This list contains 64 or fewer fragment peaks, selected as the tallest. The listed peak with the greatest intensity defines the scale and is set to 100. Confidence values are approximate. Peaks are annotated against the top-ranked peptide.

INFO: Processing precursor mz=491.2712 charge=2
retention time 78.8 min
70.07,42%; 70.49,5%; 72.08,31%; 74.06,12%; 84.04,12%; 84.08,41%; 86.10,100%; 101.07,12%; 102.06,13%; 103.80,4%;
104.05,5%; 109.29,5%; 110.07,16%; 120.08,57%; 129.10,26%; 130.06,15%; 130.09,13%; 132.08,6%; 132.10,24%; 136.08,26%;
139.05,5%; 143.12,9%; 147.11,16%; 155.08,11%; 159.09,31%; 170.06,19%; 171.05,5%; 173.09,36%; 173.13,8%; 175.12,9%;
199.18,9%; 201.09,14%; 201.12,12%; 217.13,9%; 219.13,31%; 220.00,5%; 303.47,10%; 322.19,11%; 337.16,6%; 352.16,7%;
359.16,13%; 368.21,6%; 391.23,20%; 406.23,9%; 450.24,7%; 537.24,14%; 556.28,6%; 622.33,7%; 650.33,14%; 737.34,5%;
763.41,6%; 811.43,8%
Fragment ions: 132.10 = y1, 219.13 = y2, 391.23 = y7^2+, 201.09 = b2, 537.24 = b5, 650.33 = b6, 763.41 = b7, 201.12 = y2-H2O, 173.09 = a2, 622.33 = a6, 322.19 = int AHL, 337.16 = int QAH, 450.24 = int QAHL, 84.04 = imm. E-H2O, 86.10 = imm. L/I, 101.07 = imm. Q, 102.06 = imm. E, 110.07 = imm. H
Match: AEQAHLLSL (almost certain, 99%)
Modified residues: none | Elemental formula: C43H72N12O14 | Calculated mass: 980.5291 Da | Explained intensity: 42% | Bonds covered: 5 of 8 | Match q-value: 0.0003 | Species: Bacillus atrophaeus | Residues the ladder does not order: A1-E2, Q3-H5

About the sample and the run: The sample was prepared from Bacillus atrophaeus ATCC 9372. The sample: strain: ATCC 9372; material: spores; extract: SDS-PAGE single band, trypsin digest. The protease here was trypsin. MS instrument: Q Exactive HF.